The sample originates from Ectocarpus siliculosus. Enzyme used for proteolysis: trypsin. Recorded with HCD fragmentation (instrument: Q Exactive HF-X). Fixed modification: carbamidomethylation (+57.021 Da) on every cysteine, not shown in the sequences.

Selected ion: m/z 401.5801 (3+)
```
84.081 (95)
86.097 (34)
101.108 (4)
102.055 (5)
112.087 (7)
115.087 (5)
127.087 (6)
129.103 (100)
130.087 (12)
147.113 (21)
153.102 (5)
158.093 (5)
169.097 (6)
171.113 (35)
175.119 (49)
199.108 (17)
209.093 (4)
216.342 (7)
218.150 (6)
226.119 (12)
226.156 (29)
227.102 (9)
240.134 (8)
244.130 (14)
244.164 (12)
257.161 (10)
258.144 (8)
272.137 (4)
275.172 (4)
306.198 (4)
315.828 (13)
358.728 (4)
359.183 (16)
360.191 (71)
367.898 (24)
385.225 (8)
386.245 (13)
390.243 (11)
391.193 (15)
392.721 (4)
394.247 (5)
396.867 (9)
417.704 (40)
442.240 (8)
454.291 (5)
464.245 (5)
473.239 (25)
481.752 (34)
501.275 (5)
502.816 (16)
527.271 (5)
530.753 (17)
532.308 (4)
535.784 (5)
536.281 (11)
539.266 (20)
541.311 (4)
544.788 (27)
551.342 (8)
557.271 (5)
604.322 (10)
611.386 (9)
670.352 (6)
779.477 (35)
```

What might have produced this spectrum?
#1 TPPKPAPKPAAK (99%)

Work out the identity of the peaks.
  84.081 imm(K-17)
  101.108 imm(K)
  129.103 y1-18
  130.087 y1-17
  147.113 y1
  171.113 a2
  199.108 b2
  218.150 y2
  306.198 y6^2+
  367.898 y11^3+
  386.245 y4
  390.243 y8^2+
  454.291 y9^2+
  502.816 y10^2+
  551.342 y11^2+
  611.386 y6
  779.477 y8
Probable co-eluting peptide: IGRDVEKEQK/3 at m/z 401.22, with y2 275.172, b4 442.240, y4 532.308, b5 541.311, b6 670.352